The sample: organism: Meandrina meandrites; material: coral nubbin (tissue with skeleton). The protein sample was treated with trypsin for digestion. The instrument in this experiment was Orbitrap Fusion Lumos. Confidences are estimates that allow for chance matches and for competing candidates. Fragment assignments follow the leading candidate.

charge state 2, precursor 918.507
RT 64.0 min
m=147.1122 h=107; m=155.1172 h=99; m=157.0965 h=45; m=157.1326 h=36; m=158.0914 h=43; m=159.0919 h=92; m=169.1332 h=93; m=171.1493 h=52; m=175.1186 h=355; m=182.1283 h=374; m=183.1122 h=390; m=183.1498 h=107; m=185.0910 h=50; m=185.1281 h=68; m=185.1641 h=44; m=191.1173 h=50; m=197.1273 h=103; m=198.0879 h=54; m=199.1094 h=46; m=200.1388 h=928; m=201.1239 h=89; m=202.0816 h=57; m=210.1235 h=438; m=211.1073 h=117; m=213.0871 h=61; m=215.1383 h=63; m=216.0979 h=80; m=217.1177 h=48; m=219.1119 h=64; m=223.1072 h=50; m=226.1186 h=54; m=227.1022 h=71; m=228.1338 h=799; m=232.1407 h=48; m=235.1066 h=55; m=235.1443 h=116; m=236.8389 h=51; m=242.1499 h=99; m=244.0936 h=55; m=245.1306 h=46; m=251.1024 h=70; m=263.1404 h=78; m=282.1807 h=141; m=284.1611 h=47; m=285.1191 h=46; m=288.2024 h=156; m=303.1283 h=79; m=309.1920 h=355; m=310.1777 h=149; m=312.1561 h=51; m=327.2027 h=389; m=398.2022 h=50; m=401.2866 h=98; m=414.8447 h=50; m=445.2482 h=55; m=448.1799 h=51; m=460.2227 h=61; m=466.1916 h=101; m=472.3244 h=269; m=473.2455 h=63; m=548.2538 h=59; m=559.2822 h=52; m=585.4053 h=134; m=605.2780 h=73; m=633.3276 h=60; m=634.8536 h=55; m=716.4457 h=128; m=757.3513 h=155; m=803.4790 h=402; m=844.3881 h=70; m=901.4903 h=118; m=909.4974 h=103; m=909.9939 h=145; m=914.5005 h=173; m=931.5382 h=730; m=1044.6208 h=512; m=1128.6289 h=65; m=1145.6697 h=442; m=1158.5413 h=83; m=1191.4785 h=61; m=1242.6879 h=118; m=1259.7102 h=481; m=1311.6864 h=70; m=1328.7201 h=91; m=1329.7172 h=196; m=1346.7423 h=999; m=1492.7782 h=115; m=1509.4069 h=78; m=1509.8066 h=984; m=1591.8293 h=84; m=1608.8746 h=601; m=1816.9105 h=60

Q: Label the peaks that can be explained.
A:
157.13	int(IA-CO)
158.09	y1-NH3
175.12	y1
185.13	int(IA)
197.13	int(TI-H2O)
198.09	int(NT-H2O)
200.14	a2
202.08	int(SN)
210.12	b2-H2O
211.11	b2-NH3
215.14	int(TI)
216.10	int(NT)
223.11	int(YS-CO)
228.13	b2
235.14	int(VY-CO)
242.15	int(IQ)
245.13	int(MI)
251.10	int(YS)
263.14	int(VY)
285.12	int(SNT-H2O)
288.20	y2
303.13	int(SNT)
309.19	b3-H2O
310.18	b3-NH3
327.20	b3
401.29	y3
460.22	int(IQSM)
466.19	int(YSNT)
472.32	y4
559.28	b5-H2O
585.41	y5
716.45	y6
803.48	y7
909.50	precursor-H2O(2+)
909.99	precursor-NH3(2+)
931.54	y8
1044.62	y9
1145.67	y10
1242.69	y11-NH3
1259.71	y11
1329.72	y12-NH3
1346.74	y12
1492.78	y13-NH3
1509.81	y13
1608.87	y14

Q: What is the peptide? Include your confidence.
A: QVVYSNTIQSMIAIIR
Assignment confidence: almost certain
Close rivals: -

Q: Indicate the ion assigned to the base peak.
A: The m/z 1346.7423 peak is y12, meaning the last 12 residues (SNTIQSMIAIIR), charge 1+.

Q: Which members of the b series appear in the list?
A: b2 and b3.

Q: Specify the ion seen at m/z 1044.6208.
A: m/z 1044.6208 is y9: the last 9 residues (IQSMIAIIR), charge 1+.

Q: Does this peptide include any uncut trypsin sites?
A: None.